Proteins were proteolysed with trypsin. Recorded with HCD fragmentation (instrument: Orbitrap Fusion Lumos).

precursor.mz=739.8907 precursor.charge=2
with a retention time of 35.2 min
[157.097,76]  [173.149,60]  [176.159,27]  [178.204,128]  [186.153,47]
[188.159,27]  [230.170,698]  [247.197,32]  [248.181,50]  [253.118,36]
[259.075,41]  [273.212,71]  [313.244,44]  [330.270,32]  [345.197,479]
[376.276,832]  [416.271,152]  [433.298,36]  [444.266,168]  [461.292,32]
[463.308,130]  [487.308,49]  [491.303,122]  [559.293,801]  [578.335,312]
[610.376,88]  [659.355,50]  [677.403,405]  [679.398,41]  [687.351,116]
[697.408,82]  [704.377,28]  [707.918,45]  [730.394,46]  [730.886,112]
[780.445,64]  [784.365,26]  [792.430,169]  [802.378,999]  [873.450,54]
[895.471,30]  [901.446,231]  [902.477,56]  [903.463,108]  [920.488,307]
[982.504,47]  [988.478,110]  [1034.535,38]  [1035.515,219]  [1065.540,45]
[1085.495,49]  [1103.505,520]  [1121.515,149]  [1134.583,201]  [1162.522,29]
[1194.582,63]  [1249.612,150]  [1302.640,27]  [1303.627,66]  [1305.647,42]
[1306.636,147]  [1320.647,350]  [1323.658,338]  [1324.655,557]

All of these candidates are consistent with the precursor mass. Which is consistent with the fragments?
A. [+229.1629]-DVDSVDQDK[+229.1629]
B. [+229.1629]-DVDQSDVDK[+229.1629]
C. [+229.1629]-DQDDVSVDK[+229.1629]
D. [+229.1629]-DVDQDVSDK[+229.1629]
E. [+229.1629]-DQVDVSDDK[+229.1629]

D fits best.

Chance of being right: 99%
Ion assignments: 802.378 = b5; 376.276 = y1; 559.293 = b3; 230.170 = whole tag; 1103.505 = b8; 345.197 = b1; 677.403 = y4; 578.335 = y3; 920.488 = y6; 901.446 = b6; 1035.515 = y7; 1134.583 = y8; 792.430 = y5; 444.266 = b2; 416.271 = a2; 491.303 = y2; 687.351 = b4; 730.886 = prec-H2O^2; 988.478 = b7; 903.463 = y6-NH3; 902.477 = y6-H2O; 873.450 = a6; 659.355 = a4; 1085.495 = b8-H2O; 784.365 = b5-H2O